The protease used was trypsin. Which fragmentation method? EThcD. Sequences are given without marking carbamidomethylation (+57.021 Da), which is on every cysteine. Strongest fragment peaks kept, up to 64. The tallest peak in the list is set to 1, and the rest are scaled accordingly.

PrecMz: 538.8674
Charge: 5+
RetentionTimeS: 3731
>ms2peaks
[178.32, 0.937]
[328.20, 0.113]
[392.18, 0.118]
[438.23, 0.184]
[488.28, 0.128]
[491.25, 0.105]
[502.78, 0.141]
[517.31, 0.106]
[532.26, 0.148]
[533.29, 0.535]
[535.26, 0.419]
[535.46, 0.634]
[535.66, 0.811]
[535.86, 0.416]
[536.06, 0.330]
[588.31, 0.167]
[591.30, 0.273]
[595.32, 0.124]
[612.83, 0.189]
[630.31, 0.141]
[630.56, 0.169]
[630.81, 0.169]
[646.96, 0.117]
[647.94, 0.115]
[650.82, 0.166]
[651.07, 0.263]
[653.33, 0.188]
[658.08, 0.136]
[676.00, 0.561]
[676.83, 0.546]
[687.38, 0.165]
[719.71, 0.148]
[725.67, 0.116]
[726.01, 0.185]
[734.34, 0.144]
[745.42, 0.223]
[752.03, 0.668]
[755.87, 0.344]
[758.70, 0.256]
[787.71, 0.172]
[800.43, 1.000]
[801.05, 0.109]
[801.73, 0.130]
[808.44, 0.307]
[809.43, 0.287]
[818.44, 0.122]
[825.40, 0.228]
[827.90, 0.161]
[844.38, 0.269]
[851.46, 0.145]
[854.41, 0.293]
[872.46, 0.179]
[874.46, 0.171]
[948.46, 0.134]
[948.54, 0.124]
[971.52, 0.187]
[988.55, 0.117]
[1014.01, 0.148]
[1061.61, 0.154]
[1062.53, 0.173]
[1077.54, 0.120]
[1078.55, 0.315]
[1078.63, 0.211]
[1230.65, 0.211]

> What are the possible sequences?
  TATFMPKPLYGDNGSGM[+15.9949]HVHVSISK, probability 99%

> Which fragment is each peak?
438.23: c4
502.78: c9 2+
517.31: z5
535.26: precursor-H2O 5+
535.46: precursor-NH3 5+
535.66: precursor-NH3 5+ M+1
535.86: precursor-NH3 5+ M+2
536.06: precursor-NH3 5+ M+3
591.30: z11 2+
612.83: c11 2+
646.96: c18 3+
676.00: z19 3+
676.83: z13 2+
725.67: c20 3+
726.01: c20 3+ M+1
734.34: z14 2+
752.03: z21 3+
755.87: c14 2+
758.70: c21 3+
787.71: c22 3+
801.05: z22 3+
825.40: c23 3+
827.90: c16 2+
844.38: z16 2+
854.41: c24 3+
948.46: y18-H2O 2+

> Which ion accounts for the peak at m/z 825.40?
The peak at m/z 825.40 belongs to c23 3+, i.e. the first 23 residues (TATFMPKPLYGDNGSGMHVHVSI), charge 3+.

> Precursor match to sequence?
The error is +0.5 ppm relative to the theoretical m/z of 538.8671.

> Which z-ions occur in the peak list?
z5, z11, z13, z14, z16, z19, z21 and z22.

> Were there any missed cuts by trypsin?
None present.